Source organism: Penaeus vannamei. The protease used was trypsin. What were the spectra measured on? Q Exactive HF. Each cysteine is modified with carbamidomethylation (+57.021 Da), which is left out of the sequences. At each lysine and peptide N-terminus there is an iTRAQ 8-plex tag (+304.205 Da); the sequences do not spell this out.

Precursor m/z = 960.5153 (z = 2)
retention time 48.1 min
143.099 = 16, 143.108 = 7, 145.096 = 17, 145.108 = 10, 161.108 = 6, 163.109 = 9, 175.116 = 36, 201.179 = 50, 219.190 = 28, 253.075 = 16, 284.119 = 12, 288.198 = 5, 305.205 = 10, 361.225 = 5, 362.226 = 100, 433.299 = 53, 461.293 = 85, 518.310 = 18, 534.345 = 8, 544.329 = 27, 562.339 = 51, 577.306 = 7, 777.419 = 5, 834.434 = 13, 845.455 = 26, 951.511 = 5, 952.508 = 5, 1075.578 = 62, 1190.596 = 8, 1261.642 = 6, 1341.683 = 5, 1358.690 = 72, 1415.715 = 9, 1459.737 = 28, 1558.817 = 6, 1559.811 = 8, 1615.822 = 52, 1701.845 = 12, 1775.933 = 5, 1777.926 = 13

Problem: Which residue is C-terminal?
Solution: R, arginine.

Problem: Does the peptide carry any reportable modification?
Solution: No modifications to list.

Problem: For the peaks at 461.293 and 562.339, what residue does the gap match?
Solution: The observed gap, 101.046, agrees with the residue mass of threonine (T), 101.048.

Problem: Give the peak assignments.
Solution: y1 +R = 175.12, y2 +L = 288.20, y5 +GMT = 577.31, y7 +SL = 777.42, y8 +G = 834.43, y10 +IQ = 1075.58, y11 +D = 1190.60, y12 +A = 1261.64, y13 +P = 1358.69, y14 +T = 1459.74, y15 +V = 1558.82, b1 +G = 362.23, b2 +V = 461.29, b3 +T = 562.34, b6 +PAD = 845.46, b3-H2O = 544.33, b14-NH3 = 1615.82, a2 = 433.30, a3 = 534.35, p-H2O^2 = 951.51, internal-PAD = 284.12, y15 isotope = 1559.81

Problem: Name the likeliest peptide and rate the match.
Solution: {"GVTPADIQGSLGMTLR": "90%"}

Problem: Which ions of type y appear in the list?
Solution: y1, y2, y5, y7, y8, y10, y11, y12, y13, y14 and y15.

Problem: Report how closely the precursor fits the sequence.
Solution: A theoretical m/z of 960.5299 puts the error at -15.2 ppm.

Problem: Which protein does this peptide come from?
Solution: Aquaporin 1 (C7M84_005850, A0A3R7N2N5), residues 32 to 47 (other genes whose proteins hold it: 2).